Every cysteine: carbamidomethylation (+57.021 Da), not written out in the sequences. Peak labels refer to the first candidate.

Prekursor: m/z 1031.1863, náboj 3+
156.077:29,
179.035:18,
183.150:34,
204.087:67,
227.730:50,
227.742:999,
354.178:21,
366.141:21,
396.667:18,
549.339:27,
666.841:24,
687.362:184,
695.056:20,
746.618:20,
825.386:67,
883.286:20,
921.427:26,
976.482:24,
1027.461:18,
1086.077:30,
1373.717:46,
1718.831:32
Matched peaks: y1+ +H 156.077; y7+ 825.386; y12+ 1373.717; y12++ 687.362; b9+ 921.427; b17+ 1718.831; internal PQQ 354.178; internal PPLQI 549.339
Leading candidate: LSSSFGNLDPFGTGQPLPPLQIPQQTSQH (confidence 0.60) / other (confidence 0.40)

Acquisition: The enzyme used for digestion was trypsin. The spectra were recorded with HCD fragmentation.